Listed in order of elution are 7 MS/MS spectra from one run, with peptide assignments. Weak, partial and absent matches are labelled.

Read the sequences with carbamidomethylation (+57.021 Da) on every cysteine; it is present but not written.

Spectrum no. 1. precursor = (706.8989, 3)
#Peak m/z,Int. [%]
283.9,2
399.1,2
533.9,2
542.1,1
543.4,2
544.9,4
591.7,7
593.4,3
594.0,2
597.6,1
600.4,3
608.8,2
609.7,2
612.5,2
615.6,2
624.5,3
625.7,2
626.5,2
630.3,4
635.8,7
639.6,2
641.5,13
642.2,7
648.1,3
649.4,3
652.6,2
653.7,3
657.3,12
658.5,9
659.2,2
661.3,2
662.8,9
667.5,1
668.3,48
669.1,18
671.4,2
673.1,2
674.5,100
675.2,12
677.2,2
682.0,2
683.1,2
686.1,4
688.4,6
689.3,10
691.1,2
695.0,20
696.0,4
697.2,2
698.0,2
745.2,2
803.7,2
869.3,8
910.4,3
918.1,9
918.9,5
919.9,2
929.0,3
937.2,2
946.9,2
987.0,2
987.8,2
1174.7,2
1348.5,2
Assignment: DDS(+79.97)HSAEDS(+79.97)EDEKDDHK
Conf.: 75%
Competing matches: DDSHS(+79.97)AEDS(+79.97)EDEKDDHK (25%)
These differ only in where the modification sits.
Marked peaks (first sequence): 399.1 -> y3 +DHK | 642.2 -> y5 +KD | 591.7 -> y9(2+) | 649.4 -> y10(2+) +D | 630.3 -> y15(3+) | 937.2 -> b8 | 918.1 -> b15(2+) | 600.4 -> y10-H3PO4(2+) | 662.8 -> y16-H2O(3+) | 674.5 -> parent-H3PO4(3+)

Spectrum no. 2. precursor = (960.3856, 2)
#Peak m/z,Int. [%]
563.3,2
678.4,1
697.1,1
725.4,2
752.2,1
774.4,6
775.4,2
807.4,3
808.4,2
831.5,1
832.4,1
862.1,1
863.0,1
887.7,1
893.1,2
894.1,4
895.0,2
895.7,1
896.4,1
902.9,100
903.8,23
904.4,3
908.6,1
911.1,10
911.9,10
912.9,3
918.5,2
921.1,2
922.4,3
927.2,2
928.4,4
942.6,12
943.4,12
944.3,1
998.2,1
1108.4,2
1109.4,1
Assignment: QEDSQGS(+79.97)GEDEDFIRK
Conf.: 70%
Competing matches: QEDS(+79.97)QGSGEDEDFIRK (20%)
These differ only in where the modification sits.
Marked peaks (first sequence): 807.4 -> y6 | 922.4 -> y7 +D | 1108.4 -> y9 +GE | 774.4 -> y13(2+) | 904.4 -> y7-H2O | 911.1 -> parent-H3PO4(2+) | 808.4 -> y6 M+1 | 1109.4 -> y9 M+1

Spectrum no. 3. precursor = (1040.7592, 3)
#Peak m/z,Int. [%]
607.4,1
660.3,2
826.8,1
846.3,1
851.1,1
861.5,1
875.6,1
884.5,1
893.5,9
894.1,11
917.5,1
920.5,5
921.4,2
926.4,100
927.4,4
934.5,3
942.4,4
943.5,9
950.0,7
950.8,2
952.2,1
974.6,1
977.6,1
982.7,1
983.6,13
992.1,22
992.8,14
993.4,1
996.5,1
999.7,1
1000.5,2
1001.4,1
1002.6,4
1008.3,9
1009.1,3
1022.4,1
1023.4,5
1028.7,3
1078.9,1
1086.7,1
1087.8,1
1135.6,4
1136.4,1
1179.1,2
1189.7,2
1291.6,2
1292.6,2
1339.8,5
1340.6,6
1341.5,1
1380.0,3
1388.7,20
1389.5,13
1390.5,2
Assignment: DGTAPPPQSPSSPGSGQDEDWSDEES(+79.97)PRK
Conf.: 65%
Competing matches: DGTAPPPQSPSSPGSGQDEDWS(+79.97)DEESPRK (15%); DGTAPPPQSPSSPGS(+79.97)GQDEDWSDEESPRK (5%); none of these (15%)
These differ only in where the modification sits.
Marked peaks (first sequence): 1135.6 -> y20(2+) | 894.1 -> y24(3+) | 1388.7 -> y25(2+) +P | 926.4 -> y25(3+) | 950.0 -> y26(3+) +A | 983.6 -> y27(3+) +T | 1002.6 -> y28(3+) +G | 942.4 -> y16-H2O(2+) | 1339.8 -> y25-H3PO4(2+) | 1008.3 -> parent-H3PO4(3+)

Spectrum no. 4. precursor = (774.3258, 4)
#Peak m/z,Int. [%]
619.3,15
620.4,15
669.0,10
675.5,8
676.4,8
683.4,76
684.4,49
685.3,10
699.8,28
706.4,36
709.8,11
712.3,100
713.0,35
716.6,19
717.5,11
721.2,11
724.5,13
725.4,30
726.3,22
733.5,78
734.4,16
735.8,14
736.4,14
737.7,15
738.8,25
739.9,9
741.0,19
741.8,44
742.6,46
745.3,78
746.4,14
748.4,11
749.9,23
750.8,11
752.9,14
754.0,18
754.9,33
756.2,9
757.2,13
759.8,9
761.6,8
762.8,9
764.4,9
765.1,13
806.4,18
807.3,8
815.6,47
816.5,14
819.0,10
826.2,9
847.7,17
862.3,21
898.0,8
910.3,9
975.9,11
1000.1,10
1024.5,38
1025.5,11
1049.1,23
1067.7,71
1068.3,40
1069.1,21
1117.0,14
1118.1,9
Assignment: TSRGS(+79.97)EPDDAQLQPPEDDDVNEDTVER
Conf.: 40%
Competing matches: TS(+79.97)RGSEPDDAQLQPPEDDDVNEDTVER (35%); T(+79.97)SRGSEPDDAQLQPPEDDDVNEDTVER (15%)
These differ only in where the modification sits.
Marked peaks (first sequence): 619.3 -> y5 | 748.4 -> y6 +E | 862.3 -> y7 +N | 815.6 -> y14(2+) | 1000.1 -> y17(2+) +QLQ | 910.3 -> b8 | 733.5 -> b13(2+) | 1067.7 -> b19(2+) | 1117.0 -> b20(2+) +V | 1068.3 -> b20-H3PO4(2+) or a10

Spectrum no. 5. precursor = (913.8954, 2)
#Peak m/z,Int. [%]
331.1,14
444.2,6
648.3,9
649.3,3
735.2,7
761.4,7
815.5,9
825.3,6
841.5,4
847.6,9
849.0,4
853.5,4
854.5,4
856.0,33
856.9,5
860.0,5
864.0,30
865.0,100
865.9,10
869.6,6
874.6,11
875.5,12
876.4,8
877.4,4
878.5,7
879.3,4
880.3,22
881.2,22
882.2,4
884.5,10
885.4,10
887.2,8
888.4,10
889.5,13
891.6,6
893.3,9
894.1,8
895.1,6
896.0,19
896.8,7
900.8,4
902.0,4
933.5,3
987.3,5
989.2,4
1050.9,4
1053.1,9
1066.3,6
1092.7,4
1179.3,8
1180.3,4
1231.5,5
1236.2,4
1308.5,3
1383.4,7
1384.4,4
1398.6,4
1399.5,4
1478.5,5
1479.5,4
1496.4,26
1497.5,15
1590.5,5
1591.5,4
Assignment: VHS(+79.97)DSETDDIGFIPSK
Conf.: 70%
Competing matches: VHSDS(+79.97)ETDDIGFIPSK (30%)
These differ only in where the modification sits.
Marked peaks (first sequence): 331.1 -> y3 +PSK | 444.2 -> y4 +I | 648.3 -> y6 +GF | 761.4 -> y7 +I | 876.4 -> y8 +D | 1308.5 -> y12 | 1590.5 -> y14 +S(+79.97)D | 864.0 -> y15(2+) +H | 735.2 -> b6 | 1066.3 -> b9 +TDD | 1179.3 -> b10 +I | 1383.4 -> b12 +GF | 1496.4 -> b13 +I | 815.5 -> y15-H3PO4(2+) | 1398.6 -> b13-H3PO4 | 1478.5 -> b13-H2O | 865.0 -> parent-H3PO4(2+) | 649.3 -> y6 M+1 | 877.4 -> y8 M+1 | 1180.3 -> b10 M+1 | 1384.4 -> b12 M+1 | 1399.5 -> b13-H3PO4 M+1 | 1497.5 -> b13 M+1 | 1591.5 -> y14 M+1

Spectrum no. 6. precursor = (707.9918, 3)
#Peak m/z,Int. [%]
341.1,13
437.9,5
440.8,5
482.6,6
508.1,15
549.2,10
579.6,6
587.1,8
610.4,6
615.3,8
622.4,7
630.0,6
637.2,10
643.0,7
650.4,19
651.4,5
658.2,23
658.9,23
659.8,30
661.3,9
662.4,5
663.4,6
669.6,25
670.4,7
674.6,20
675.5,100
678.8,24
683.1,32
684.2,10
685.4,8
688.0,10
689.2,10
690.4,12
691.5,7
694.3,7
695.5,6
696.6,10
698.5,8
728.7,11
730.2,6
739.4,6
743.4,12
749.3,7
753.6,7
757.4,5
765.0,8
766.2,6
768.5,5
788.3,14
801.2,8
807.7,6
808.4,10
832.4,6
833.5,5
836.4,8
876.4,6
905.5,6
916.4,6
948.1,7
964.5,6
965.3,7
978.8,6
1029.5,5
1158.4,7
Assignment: LNETELTDLEAQQES(+79.97)PPK
Conf.: 99%
PTMs: phosphorylation on S15
Calculated monoisotopic mass: 2120.9515 Da
Explained intensity: 31%
Bond coverage: 11 of 17
Marked peaks: 341.1 -> y3 +PPK | 508.1 -> y4 +S(+79.97) | 637.2 -> y5 +E | 765.0 -> y6 +Q | 964.5 -> y8 +AQ | 661.3 -> y11(2+) +DLE | 768.5 -> y13(2+) +LT | 948.1 -> y16(2+) +ETE | 587.1 -> b5 | 916.4 -> b8 +LTD | 1029.5 -> b9 +L | 1158.4 -> b10 +E | 615.3 -> b11(2+) +A | 743.4 -> b13(2+) +QQ | 675.5 -> parent-H3PO4(3+)

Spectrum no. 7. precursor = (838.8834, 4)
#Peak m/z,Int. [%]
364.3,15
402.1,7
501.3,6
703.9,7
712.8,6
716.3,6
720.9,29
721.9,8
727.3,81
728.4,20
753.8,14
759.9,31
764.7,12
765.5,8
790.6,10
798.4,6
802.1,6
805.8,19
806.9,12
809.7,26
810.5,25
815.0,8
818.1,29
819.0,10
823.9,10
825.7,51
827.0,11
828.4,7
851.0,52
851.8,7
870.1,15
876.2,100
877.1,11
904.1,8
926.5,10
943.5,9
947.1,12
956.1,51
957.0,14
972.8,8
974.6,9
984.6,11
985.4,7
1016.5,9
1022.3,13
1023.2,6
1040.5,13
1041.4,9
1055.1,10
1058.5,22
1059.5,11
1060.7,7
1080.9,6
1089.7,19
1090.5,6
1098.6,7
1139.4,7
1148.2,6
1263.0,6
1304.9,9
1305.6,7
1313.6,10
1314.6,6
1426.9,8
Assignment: LDGETASDSES(+79.97)RAETAPLPTSVDDTPEVLNR
Conf.: 35%
Competing matches: LDGETAS(+79.97)DSESRAETAPLPTSVDDTPEVLNR (25%); LDGET(+79.97)ASDSESRAETAPLPTSVDDTPEVLNR (15%); LDGETASDS(+79.97)ESRAETAPLPTSVDDTPEVLNR (15%)
These differ only in where the modification sits.
Marked peaks (first sequence): 402.1 -> y3 +LNR | 501.3 -> y4 +V | 727.3 -> y6 +PE | 364.3 -> y6(2+) | 828.4 -> y7 +T | 943.5 -> y8 +D | 1058.5 -> y9 +D | 827.0 -> y15(2+) | 876.2 -> b9 | 764.7 -> b14(2+) | 851.0 -> b16(2+) +TA | 956.1 -> b18(2+) +PL | 1055.1 -> b20(2+) +PT | 1148.2 -> b22(2+) +SV | 1263.0 -> b24(2+) +DD | 1313.6 -> b25(2+) +T | 926.5 -> y8-NH3 | 1040.5 -> y9-H2O | 904.1 -> y17-H2O(2+) | 802.1 -> b16-H3PO4(2+) | 1426.9 -> b27(2+) or b28-H3PO4(2+) | 728.4 -> y6 M+1 | 877.1 -> b9 M+1 | 1041.4 -> y9-H2O M+1 | 1059.5 -> y9 M+1

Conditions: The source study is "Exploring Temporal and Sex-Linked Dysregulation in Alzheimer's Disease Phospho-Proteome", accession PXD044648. Organism: Mus musculus. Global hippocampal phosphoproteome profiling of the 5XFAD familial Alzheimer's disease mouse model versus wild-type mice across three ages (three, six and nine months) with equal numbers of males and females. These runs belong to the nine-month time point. Recorded for this sample: material: hippocampus; time: 9 months of age; extract: TiO2-enriched phosphopeptides. Protein digestion was performed with trypsin. Recorded with CID fragmentation (instrument: LTQ Orbitrap Elite). Low-resolution MS/MS; allow 0.5 m/z on fragment masses.